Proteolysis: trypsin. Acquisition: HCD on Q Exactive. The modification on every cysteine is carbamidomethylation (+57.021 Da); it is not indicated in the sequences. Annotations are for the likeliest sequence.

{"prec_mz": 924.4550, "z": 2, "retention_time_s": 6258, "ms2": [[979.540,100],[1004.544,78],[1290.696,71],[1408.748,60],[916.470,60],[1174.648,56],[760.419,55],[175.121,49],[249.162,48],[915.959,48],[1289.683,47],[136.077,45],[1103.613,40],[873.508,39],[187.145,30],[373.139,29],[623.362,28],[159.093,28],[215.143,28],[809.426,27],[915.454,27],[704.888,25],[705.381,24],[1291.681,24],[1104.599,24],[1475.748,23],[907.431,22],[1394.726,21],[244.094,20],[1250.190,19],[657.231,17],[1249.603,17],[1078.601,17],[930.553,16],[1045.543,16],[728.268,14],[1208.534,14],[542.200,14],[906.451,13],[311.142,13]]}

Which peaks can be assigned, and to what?
y1 +R 175.12, y5 623.36, y6 +H 760.42, y7 +L 873.51, y8 +M 1004.54, y9 +V 1103.61, y10 +A 1174.65, y11 +D 1289.68, y12 +W 1475.75, b2 +QD 244.09, b3 +E 373.14, b4-NH3 542.20, b5-NH3 657.23, b6-NH3 728.27, b10-NH3 1208.53, precursor-H2O++ 915.45, imm W 159.09, precursor-H2O++ isotope 915.96, y11 isotope 1290.70

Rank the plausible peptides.
QDEWDAVMLHSFTLR
Conf.: 0.99

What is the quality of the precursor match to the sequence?
Compared with the calculated m/z (924.4409), the error amounts to +15.3 ppm.

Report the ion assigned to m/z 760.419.
The ion y6 gives the peak at m/z 760.419; it corresponds to the last 6 residues (HSFTLR), charge 1+.

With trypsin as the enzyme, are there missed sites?
Count: 0.